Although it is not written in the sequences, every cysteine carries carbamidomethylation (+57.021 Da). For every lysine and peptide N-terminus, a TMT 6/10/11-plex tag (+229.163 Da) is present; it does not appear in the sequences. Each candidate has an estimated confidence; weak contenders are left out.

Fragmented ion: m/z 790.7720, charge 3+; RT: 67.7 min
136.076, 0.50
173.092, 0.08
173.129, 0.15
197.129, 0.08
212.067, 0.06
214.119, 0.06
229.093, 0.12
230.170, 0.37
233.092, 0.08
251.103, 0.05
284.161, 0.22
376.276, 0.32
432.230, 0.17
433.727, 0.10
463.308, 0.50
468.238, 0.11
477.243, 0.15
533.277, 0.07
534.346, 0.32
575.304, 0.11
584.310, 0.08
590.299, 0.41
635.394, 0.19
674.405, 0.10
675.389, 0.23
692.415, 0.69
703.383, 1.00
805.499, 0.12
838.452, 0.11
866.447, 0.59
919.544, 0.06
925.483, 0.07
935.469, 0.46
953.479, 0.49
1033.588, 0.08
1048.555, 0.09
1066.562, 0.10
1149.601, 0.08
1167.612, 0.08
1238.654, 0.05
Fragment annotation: y1 = 376.28 | y2 = 463.31 | y3 = 534.35 | y4 = 635.39 | y5 = 692.42 | y6 = 805.50 | y7 = 919.54 | y8 = 1033.59 | b2 = 432.23 | b3 = 533.28 | b4 = 590.30 | b5 = 703.38 | b6 = 866.45 | b7 = 953.48 | b8 = 1066.56 | b9 = 1167.61 | b10 = 1238.65 | y5-H2O = 674.41 | y5-NH3 = 675.39 | b7-H2O = 935.47 | b8-H2O = 1048.56 | b9-H2O = 1149.60 | a6 = 838.45 | a7 = 925.48 | int(TA) = 173.09 | int(VN) = 214.12 | int(NN) = 229.09 | int(YS-H2O) = 233.09 | int(YS) = 251.10 | immonium Y = 136.08 | tag ion = 230.17
Sequence: SDTGLYSITAVNNLGTASK
Confidence: very high
PTMs: only the fixed ones; Calculated mass: 2369.2844 Da; Mass error: +4.1 ppm; Explained intensity: 88%; Backbone bonds with an ion: 17 of 18; From protein: Titin (Ttn, A2ASS6); Position in protein: 17978-17996; Taxon: Mus musculus; Precursor neutral mass: 2369.294 Da; Residues whose order the peaks leave open: S1-D2

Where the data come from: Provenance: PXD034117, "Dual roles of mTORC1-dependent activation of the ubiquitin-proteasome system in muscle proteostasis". The sample derives from Mus musculus. Protease used: trypsin. Acquisition was done on Q Exactive HF.